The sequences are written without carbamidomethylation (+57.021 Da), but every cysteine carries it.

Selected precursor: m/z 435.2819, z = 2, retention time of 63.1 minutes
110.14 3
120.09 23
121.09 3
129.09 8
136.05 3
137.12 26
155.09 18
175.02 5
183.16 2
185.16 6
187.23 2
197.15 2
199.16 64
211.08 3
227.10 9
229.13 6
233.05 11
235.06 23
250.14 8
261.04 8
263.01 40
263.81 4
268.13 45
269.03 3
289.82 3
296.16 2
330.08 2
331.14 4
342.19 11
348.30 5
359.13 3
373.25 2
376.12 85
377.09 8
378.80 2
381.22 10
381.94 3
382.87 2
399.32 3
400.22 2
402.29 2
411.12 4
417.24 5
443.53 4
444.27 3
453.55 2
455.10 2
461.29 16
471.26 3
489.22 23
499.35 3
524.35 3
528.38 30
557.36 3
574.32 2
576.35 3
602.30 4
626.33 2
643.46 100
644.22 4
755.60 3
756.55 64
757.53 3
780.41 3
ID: LLDFILK(+8)
Probability correct: 99%
Modified residues: a heavy SILAC label on K7; Elemental formula: C37[13C]6H72N6[15N]2O10; Calculated mass: 868.5513 Da; Precursor error: -2.4 ppm; Backbone bonds with an ion: 6 of 6; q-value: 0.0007; Order not shown by the fragments: none
Peak assignments:
110.14 3 <?>
120.09 23 <imm F>
121.09 3 <?>
129.09 8 <?>
136.05 3 <?>
137.12 26 <y1-H2O>
155.09 18 <y1>
175.02 5 <?>
183.16 2 <?>
185.16 6 <?>
187.23 2 <?>
197.15 2 <?>
199.16 64 <a2>
211.08 3 <?>
227.10 9 <b2>
229.13 6 <?>
233.05 11 <?>
235.06 23 <?>
250.14 8 <y2-H2O>
261.04 8 <?>
263.01 40 <?>
263.81 4 <?>
268.13 45 <y2>
269.03 3 <?>
289.82 3 <?>
296.16 2 <?>
330.08 2 <?>
331.14 4 <?>
342.19 11 <b3>
348.30 5 <?>
359.13 3 <?>
373.25 2 <?>
376.12 85 <?>
377.09 8 <?>
378.80 2 <?>
381.22 10 <y3>
381.94 3 <?>
382.87 2 <?>
399.32 3 <?>
400.22 2 <?>
402.29 2 <?>
411.12 4 <?>
417.24 5 <?>
443.53 4 <?>
444.27 3 <?>
453.55 2 <?>
455.10 2 <?>
461.29 16 <a4>
471.26 3 <b4-H2O>
489.22 23 <b4>
499.35 3 <?>
524.35 3 <?>
528.38 30 <y4>
557.36 3 <?>
574.32 2 <a5>
576.35 3 <?>
602.30 4 <b5>
626.33 2 <y5-NH3>
643.46 100 <y5>
644.22 4 <?>
755.60 3 <?>
756.55 64 <y6>
757.53 3 <y6 iso1>
780.41 3 <?>

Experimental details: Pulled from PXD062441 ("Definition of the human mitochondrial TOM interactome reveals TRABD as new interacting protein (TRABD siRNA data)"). Organism(s): Homo sapiens. The sample: strain: HEK293 Flp-In T-REx; material: whole cell lysate; medium: SILAC DMEM high glucose with 10% dialyzed FBS; time: 72 h after siRNA transfection; silac mix: TRABD siRNA versus non-targeting siRNA. The enzyme used for digestion was trypsin. Instrument used: Orbitrap Ascend. Fragmentation used: HCD. Low-resolution MS/MS; allow 0.5 m/z on fragment masses.